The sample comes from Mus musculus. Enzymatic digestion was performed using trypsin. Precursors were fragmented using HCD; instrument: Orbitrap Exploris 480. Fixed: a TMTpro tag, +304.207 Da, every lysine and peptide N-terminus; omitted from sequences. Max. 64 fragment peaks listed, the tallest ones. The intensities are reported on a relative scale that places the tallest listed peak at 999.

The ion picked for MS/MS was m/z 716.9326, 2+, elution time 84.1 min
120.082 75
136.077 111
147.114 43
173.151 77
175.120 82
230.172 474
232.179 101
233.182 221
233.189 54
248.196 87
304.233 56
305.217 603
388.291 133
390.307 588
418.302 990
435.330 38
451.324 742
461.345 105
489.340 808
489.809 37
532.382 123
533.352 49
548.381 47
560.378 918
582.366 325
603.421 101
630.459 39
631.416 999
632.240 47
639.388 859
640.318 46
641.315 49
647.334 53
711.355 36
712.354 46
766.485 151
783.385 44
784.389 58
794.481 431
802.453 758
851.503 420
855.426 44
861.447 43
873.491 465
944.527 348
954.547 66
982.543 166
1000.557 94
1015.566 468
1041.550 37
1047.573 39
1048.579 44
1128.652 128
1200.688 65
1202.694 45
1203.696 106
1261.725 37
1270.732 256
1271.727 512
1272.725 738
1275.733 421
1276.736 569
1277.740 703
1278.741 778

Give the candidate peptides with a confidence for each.
LAAAYGMK (near certain)

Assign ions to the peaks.
imm(Y) 136.077, tag ion 305.217, a1 390.307, b1 418.302, y1 451.324, a2 461.345, b2 489.340, a3 532.382, b3 560.378, y2 582.366, a4 603.421, b4 631.416, y3 639.388, a5 766.485, b5 794.481, y4 802.453, b6 851.503, y5 873.491, y6 944.527, a7 954.547, b7 982.543, y7 1015.566

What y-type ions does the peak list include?
y1, y2, y3, y4, y5, y6 and y7.

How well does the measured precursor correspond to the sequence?
The expected m/z is 716.9275, making the error +7.1 ppm.